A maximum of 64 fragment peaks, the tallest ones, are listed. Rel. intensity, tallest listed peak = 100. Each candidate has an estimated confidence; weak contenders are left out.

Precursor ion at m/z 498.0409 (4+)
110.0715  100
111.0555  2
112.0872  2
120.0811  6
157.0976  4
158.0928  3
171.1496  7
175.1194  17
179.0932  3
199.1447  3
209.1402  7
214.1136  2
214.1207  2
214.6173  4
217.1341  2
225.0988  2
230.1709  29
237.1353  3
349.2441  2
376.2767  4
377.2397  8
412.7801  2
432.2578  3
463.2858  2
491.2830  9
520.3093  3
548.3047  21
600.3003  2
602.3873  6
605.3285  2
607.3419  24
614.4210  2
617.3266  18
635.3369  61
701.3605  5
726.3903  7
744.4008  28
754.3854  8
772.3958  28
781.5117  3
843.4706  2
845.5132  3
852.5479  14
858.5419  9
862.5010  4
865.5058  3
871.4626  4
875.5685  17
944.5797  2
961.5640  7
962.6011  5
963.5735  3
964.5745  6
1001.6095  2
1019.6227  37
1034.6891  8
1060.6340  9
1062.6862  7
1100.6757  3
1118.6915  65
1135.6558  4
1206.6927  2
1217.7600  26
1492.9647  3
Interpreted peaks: 110.07 [imm H], 112.09 [imm R-NH3], 120.08 [imm F], 157.10 [int(VG)], 158.09 [y1-NH3+], 171.15 [int(VV-CO)], 175.12 [y1+], 199.14 [int(VV)], 209.14 [int(HV-CO)], 225.10 [int(SH)], 230.17 [whole tag], 237.14 [int(HV)], 349.24 [a1+], 377.24 [b1+], 463.29 [a2+], 491.28 [b2+], 520.31 [a3+], 548.30 [b3+], 602.39 [int(PFK(+229.16))], 607.34 [a4+], 614.42 [y3-NH3+], 617.33 [b4-H2O+], 635.34 [b4+], 744.40 [a5+], 754.39 [b5-H2O+], 772.40 [b5+], 843.47 [a6+], 858.54 [y5-NH3+], 871.46 [b6+], 875.57 [y5+], 962.60 [y6+], 1001.61 [y7-H2O+], 1019.62 [y7+], 1100.68 [y8-H2O+], 1118.69 [y8+], 1217.76 [y9+]
Best hit: (+229.16)-FNGSHVVGSPFK(+229.16)VR
Probability correct: 99%
Modifications: a TMT 6/10/11-plex tag on the N-terminus and a TMT 6/10/11-plex tag on K12; Calculated monoisotopic mass: 1988.1362 Da; Error: -0.8 ppm; Bond coverage: 10 of 13; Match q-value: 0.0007; Source protein: Filamin-B (FLNB, O75369); Measured neutral mass: 1988.134 Da; Stretches of unproven order: P10-V13

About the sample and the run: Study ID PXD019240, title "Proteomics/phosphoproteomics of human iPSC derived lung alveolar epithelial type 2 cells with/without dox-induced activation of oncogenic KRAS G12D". Sample from Homo sapiens. The sample: strain: iPSC line with NKX2-1 GFP and SFTPC tdTomato reporters; material: iPSC-derived alveolar epithelial type 2 cells; genotype: doxycycline-inducible KRAS G12D in AAVS1; extract: whole proteome; tmt mix: doxycycline vs vehicle. Digested with trypsin. Mass spectrometer: Q Exactive HF-X. Charge deconvolution was applied to those fragments whose charge was readable.